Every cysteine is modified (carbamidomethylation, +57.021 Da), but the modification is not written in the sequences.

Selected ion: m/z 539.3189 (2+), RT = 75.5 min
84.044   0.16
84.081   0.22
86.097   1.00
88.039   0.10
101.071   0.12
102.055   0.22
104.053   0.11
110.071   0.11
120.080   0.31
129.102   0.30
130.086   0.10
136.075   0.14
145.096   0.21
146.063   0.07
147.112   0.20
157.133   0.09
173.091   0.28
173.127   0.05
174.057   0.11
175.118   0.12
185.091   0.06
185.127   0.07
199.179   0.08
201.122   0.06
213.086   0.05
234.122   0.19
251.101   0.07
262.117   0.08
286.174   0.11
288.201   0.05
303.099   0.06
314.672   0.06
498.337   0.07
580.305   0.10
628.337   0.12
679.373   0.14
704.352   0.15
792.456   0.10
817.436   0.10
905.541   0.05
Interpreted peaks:
mz,ion
84.044,imm. Q-NH3
84.081,imm. K-NH3
86.097,imm. L/I
101.071,imm. Q
120.080,imm. F
129.102,y1-H2O
130.086,y1-NH3
145.096,a2
147.112,y1
157.133,int AL-CO
173.091,b2
173.127,int VT-CO
185.127,int AL
201.122,int VT
286.174,b3
580.305,y5
679.373,y6
792.456,y7
905.541,y8
Proposed sequence: TALLVTQGFK - 0.99
Monoisotopic mass: 1076.6230 Da; Mass error: +0.2 ppm; Explained intensity: 63%; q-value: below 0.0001; Source protein: 5-oxoprolinase, ATP-hydrolysing (OPLAH, A0A671WEW8); Precursor neutral mass: 1076.623 Da

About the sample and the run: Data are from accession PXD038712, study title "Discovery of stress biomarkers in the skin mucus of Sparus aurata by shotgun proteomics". The origin of the sample is Sparus aurata. Sample conditions: material: skin mucus; treatment: hypoxia. The enzyme used for digestion was trypsin. Mass spectrometer: Q Exactive.